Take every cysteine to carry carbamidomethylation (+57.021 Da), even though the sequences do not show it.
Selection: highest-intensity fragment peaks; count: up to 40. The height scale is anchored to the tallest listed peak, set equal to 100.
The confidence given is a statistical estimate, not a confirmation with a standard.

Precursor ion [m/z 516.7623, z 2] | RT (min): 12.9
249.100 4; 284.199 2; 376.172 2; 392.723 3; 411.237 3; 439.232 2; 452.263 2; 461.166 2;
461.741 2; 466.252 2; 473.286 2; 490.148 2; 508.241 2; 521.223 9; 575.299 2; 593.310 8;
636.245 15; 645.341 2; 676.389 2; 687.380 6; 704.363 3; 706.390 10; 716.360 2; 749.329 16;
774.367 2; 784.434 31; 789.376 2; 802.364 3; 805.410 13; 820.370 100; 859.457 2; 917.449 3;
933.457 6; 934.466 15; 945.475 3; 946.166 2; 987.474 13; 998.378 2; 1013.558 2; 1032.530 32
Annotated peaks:
  521.223 y5
  636.245 y6
  749.329 y7
  820.370 y8
  933.457 y9
  284.199 b3
  802.364 y8-H2O
  1032.530 parent
Leading candidate: VIAIDSGDDK, probability 0.90
Chemical formula: C43H73N11O18
Calculated monoisotopic mass: 1031.5135 Da
Mass error: -3.3 ppm
Explained intensity: 55%
Backbone bonds with an ion: 5 of 9
Observed mass: 1031.510 Da
Order not shown by the fragments: S6-K10

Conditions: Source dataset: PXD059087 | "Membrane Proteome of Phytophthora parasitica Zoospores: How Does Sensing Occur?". Sample from Phytophthora nicotianae. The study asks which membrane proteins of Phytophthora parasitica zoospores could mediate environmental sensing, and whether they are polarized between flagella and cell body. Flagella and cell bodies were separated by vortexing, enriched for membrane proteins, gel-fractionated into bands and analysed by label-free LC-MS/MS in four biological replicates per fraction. Sample conditions: material: zoospore flagella membrane fraction; time: zoospore stage; medium: V8 liquid medium, then 2% water agar for 7 days, zoospores released in water; extract: membrane-enriched (Mem-PER), SDS-PAGE gel band in-gel tryptic digest. Protease: trypsin. Acquisition was done on timsTOF Pro.